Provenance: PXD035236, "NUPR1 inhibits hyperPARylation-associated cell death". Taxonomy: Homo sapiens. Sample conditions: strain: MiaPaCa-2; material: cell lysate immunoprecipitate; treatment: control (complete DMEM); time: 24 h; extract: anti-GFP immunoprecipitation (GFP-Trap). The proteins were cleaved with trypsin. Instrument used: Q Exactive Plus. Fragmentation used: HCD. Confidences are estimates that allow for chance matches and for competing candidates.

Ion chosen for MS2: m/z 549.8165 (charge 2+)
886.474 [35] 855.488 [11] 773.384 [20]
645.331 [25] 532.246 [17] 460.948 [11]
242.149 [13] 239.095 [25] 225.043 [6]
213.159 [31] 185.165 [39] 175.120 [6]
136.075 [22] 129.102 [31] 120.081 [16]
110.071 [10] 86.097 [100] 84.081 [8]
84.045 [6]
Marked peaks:
175.120	y1
532.246	y4
645.331	y5
773.384	y6
886.474	y7
213.159	b2
185.165	a2
242.149	internal LQ
84.045	imm Q-NH3
86.097	imm L/I
Top candidate: IVLQID(+57.02)NAR
ID confidence: 70%
Not ruled out: -
Precursor neutral mass: 1097.618 Da